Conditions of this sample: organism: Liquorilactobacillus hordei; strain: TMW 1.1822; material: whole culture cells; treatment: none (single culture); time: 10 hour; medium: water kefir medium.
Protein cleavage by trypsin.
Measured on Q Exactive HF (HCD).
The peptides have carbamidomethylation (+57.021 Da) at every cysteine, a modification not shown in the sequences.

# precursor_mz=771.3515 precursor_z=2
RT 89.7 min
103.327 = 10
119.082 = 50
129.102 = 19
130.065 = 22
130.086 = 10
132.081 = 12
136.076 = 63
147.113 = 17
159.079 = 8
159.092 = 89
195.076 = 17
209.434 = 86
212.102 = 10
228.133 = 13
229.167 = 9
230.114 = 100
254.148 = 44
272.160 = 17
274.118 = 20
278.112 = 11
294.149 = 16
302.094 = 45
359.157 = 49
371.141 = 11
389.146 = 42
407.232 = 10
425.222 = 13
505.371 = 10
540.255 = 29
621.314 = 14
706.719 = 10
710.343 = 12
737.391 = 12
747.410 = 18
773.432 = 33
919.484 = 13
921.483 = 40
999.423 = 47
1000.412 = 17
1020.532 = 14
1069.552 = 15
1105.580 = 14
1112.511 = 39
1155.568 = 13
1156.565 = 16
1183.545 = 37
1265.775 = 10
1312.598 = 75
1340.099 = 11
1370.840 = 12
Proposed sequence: TQEALCEAVDFMK 99%
Molecular formula: C65H104N16O23S2 | Theoretical neutral mass: 1540.6902 Da | Error: -1.1 ppm | Explained intensity: 36% | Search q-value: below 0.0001 | Species: Liquorilactobacillus hordei | Residues whose order the peaks leave open: T1-Q2, C6-E7, A8-V9, F11-M12
Peak assignments:
103.327 = 10 (n/a)
119.082 = 50 (n/a)
129.102 = 19 (y1-H2O)
130.065 = 22 (n/a)
130.086 = 10 (y1-NH3)
132.081 = 12 (n/a)
136.076 = 63 (n/a)
147.113 = 17 (y1)
159.079 = 8 (n/a)
159.092 = 89 (n/a)
195.076 = 17 (n/a)
209.434 = 86 (n/a)
212.102 = 10 (b2-H2O)
228.133 = 13 (n/a)
229.167 = 9 (n/a)
230.114 = 100 (b2)
254.148 = 44 (n/a)
272.160 = 17 (n/a)
274.118 = 20 (n/a)
278.112 = 11 (n/a)
294.149 = 16 (n/a)
302.094 = 45 (n/a)
359.157 = 49 (b3)
371.141 = 11 (n/a)
389.146 = 42 (n/a)
407.232 = 10 (n/a)
425.222 = 13 (y3)
505.371 = 10 (n/a)
540.255 = 29 (y4)
621.314 = 14 (y5-H2O)
706.719 = 10 (n/a)
710.343 = 12 (y6)
737.391 = 12 (n/a)
747.410 = 18 (n/a)
773.432 = 33 (n/a)
919.484 = 13 (n/a)
921.483 = 40 (n/a)
999.423 = 47 (y8)
1000.412 = 17 (n/a)
1020.532 = 14 (n/a)
1069.552 = 15 (n/a)
1105.580 = 14 (n/a)
1112.511 = 39 (y9)
1155.568 = 13 (n/a)
1156.565 = 16 (n/a)
1183.545 = 37 (y10)
1265.775 = 10 (n/a)
1312.598 = 75 (y11)
1340.099 = 11 (n/a)
1370.840 = 12 (n/a)